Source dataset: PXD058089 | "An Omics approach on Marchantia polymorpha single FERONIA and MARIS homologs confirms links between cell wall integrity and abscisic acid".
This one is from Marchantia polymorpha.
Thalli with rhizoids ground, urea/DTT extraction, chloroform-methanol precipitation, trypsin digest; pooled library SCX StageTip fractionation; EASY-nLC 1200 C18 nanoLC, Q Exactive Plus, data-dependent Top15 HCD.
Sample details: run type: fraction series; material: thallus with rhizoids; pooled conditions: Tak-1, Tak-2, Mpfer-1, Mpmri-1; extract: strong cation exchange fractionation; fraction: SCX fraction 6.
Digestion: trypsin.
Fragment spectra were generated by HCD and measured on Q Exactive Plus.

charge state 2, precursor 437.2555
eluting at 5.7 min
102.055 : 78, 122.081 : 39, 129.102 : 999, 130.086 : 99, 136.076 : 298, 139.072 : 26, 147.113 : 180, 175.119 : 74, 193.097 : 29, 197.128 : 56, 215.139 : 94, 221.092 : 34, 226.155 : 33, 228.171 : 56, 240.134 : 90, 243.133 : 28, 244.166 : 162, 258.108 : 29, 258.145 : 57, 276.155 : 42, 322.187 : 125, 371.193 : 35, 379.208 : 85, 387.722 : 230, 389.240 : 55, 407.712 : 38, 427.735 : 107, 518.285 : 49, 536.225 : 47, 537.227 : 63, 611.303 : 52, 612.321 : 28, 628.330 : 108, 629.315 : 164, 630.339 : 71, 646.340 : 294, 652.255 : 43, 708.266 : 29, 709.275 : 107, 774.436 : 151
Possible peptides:
1. VKQELEK (confidence 0.99)
Precursor mass error: -0.3 ppm; Explained intensity: 61%; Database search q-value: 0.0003; Protein match: Clp R domain-containing protein (AXG93_4368s1120, A0A176VZ33); Position in protein: 137-143
Interpreted peaks: y1-H2O at 129.10; y5 at 646.34; y6^2 at 387.72; y1 at 147.11; y5-NH3 at 629.32; y6 at 774.44; y5-H2O at 628.33; y1-NH3 at 130.09; y6-NH3^2 at 379.21; imm(E) at 102.06; y2-H2O at 258.15; b2 at 228.17; y3 at 389.24; y4 at 518.29; y2 at 276.16; internal-QEL at 371.19